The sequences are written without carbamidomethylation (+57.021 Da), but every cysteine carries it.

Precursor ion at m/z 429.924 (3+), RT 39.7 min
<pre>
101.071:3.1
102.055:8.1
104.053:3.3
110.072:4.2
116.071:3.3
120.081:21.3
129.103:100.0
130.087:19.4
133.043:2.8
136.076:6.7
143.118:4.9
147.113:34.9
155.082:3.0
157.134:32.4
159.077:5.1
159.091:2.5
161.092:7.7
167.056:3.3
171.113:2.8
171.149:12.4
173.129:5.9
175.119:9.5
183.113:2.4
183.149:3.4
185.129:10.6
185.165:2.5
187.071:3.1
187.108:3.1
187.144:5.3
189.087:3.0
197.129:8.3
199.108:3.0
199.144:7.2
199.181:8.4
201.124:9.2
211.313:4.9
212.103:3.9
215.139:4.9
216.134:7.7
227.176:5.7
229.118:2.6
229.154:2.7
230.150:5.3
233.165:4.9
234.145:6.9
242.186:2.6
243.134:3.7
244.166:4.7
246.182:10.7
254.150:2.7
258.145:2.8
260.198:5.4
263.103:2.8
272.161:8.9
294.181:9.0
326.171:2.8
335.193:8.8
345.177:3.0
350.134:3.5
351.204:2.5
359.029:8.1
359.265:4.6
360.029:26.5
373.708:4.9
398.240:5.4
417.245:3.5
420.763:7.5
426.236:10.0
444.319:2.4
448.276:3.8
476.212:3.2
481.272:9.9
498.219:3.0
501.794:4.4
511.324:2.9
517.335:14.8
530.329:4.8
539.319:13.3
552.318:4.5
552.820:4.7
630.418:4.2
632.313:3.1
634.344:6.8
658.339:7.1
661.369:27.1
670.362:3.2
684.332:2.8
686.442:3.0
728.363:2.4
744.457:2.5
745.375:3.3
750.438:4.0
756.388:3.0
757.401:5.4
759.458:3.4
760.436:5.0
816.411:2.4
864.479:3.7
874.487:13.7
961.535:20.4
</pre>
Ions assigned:
y(1)-H2O+ 129.103
y(1)+ 147.113
a(2)+ 157.134
y(1)-NH3+ 130.087
y(5)+ 517.335
y(8)+ 874.487
y(2)+ 246.182
b(2)+ 185.129
ISA internal 272.161
immonium E 102.055
b(6)+ 658.339
y(10)++ isotope 552.820
y(3)+ 359.265
y(10)++ 552.318
y(9)++ 501.794
y(6)+ 630.418
y(7)+ 759.458
TKD internal 345.177
ISA-H2O internal 254.150
y(2)-NH3+ 229.154
Sequence: ALTKDEISALVK
Probability: 99%
Close rivals: nothing close
Modified residues: none
Formula: C57H102N14O19
Theoretical neutral mass: 1286.7446 Da
Bond coverage: 9 of 11
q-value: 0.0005
From protein: Uncharacterized protein LOC116289442 (LOC116289442, A0A6P8H761)
Order not fixed by the main ion series: A1-L2, S8-A9

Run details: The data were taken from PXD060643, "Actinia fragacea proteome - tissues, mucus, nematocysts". Species: Actinia fragacea. Sample details: extract: SDT buffer protein extract, trypsin digest. The proteins underwent trypsin digestion. Fragmentation: HCD; instrument: Q Exactive HF.